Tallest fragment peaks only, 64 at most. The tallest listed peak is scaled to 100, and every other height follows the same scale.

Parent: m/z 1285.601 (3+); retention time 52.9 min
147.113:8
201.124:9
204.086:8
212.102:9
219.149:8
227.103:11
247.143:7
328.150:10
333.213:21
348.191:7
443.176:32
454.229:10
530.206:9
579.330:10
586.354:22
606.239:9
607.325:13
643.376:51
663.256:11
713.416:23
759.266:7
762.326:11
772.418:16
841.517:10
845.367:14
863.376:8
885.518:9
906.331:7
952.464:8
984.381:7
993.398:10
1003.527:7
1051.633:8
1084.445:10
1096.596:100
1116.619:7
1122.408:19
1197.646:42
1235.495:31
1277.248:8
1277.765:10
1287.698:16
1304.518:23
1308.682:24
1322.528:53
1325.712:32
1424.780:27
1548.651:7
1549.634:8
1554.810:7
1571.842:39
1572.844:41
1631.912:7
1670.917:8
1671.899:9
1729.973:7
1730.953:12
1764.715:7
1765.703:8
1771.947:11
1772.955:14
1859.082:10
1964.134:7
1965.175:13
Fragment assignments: {"y_1 +K": 147.113, "y_3 +SV": 333.213, "y_6 +PGV": 586.354, "y_7 +G": 643.376, "y_8 +E": 772.418, "y_9 +L": 885.518, "y_11 +PN": 1096.596, "y_12 +T": 1197.646, "y_13 +Q": 1325.712, "y_14 +V": 1424.780, "y_15 +F": 1571.842, "y_16 +V": 1670.917, "y_17 +T": 1771.947, "b_7": 759.266, "b_8 +F": 906.331, "b_10 +TD": 1122.408, "b_11 +L": 1235.495, "b_12 +S": 1322.528, "b_14 +PE": 1548.651, "b_16 +TD": 1764.715, "y_13-NH3": 1308.682, "y_15-NH3": 1554.810, "b_12-H2O": 1304.518, "internal-LS": 201.124, "internal-PN": 212.102, "internal-VF-CO": 219.149, "internal-PE": 227.103, "internal-VF": 247.143, "internal-PET": 328.150, "internal-TVF": 348.191, "internal-PETD": 443.176, "internal-PNLE": 454.229, "internal-PETDY": 606.239, "internal-PETDYG": 663.256, "y_15 isotope": 1572.844, "y_17 isotope": 1772.955}
Peptide call: GSETSHC[Carbamidomethyl]FTDLSPETDYGVTVFVQTPNLEGPGVSVK
Assignment confidence: 99%
Modified residues: carbamidomethylation on C7
Chemical formula: C168H256N42O60S
Monoisotopic mass: 3853.7993 Da
Explained intensity: 73%
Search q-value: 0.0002
From protein: Collagen alpha-1(XII) chain (COL12A1, F1N401)

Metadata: Sample organism: Bos taurus. Sample details: strain: Holstein; material: rumen epithelium. Protease used: trypsin. These are HCD spectra acquired on Q Exactive HF.